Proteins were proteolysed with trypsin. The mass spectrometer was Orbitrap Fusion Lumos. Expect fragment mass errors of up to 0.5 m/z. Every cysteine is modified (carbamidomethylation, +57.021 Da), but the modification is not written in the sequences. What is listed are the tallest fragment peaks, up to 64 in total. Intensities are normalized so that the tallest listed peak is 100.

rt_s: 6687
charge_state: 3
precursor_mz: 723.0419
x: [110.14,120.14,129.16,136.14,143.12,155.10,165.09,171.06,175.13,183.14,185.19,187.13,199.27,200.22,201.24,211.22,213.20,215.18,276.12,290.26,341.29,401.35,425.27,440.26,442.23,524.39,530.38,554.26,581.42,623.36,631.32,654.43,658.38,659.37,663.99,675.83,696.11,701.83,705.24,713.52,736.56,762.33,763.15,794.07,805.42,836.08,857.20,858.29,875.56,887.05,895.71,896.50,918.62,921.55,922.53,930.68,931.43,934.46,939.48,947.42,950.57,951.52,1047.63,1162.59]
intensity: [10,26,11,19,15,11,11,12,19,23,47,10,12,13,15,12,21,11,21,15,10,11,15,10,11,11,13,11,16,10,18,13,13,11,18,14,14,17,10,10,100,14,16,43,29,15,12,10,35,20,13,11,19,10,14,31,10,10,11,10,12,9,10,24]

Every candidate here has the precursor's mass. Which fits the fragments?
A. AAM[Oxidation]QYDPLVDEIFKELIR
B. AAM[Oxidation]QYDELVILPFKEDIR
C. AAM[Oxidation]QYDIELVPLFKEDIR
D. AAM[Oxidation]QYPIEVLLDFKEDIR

A fits best. Counting the matched b and y ions gives 19 for A, 9 for B, 9 for C and 8 for D.

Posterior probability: 99%
Peak annotations:
- 736.56: y12²⁺
- 794.07: y13²⁺
- 875.56: y14²⁺
- 930.68: y15-H2O²⁺
- 805.42: y6
- 120.14: Imm-F
- 1162.59: y9
- 918.62: y7
- 175.13: y1
- 136.14: Imm-Y
- 631.32: y10²⁺
- 143.12: b2
- 290.26: b3
- 696.11: b6
- 530.38: y4
- 658.38: y5
- 401.35: y3
- 939.48: y15²⁺
- 1047.63: y8